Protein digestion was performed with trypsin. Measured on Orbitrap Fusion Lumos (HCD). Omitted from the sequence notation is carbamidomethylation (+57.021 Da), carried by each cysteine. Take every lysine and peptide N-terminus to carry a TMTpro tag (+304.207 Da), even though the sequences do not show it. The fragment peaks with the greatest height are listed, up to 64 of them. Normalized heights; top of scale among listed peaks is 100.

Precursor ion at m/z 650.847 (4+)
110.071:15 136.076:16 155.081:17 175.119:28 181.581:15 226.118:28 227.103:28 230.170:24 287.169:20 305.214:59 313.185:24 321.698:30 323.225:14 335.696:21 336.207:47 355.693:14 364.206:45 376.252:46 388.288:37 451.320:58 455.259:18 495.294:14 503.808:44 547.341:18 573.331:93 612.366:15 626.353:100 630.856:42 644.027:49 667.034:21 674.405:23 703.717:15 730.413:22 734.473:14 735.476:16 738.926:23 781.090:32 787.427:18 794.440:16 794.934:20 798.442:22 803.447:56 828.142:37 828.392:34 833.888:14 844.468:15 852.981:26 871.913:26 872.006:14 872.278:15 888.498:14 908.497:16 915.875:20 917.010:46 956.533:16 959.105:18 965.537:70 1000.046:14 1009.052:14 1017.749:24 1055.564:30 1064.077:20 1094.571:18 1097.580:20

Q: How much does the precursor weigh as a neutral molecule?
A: 2599.359 Da; that is (m/z − 1.00728) times 4.

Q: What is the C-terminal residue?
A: Arginine [R].

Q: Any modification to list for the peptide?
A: Yes. What should be reported: phosphorylation on S3.

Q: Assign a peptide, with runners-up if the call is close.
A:
1. AQS(+79.97)PGAVEEILDRENKR [99%]

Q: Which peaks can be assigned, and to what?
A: 155.081 is int(PG), 175.119 is y1, 226.118 is int(PGA), 305.214 is whole tag, 336.207 is y5+++, 376.252 is b1, 495.294 is y5-NH3++, 503.808 is y5++, 573.331 is b3-H3PO4, 626.353 is precursor-H3PO4++++, 644.027 is y14+++, 674.405 is y8++, 730.413 is y9-NH3++, 738.926 is y9++, 794.440 is y10-H2O++, 794.934 is y10-NH3++, 798.442 is b6-H3PO4, 803.447 is y10++, 844.468 is y11-NH3++, 852.981 is y11++, 888.498 is y12++, 908.497 is y13-NH3++, 917.010 is y13++, 956.533 is y14-H2O++, 965.537 is y14++, 1000.046 is y15-H3PO4++, 1064.077 is y16-H3PO4++

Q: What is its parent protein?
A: BET1-like protein (BET1L, Q9NYM9), residues 7 to 23.

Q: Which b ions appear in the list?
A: b1.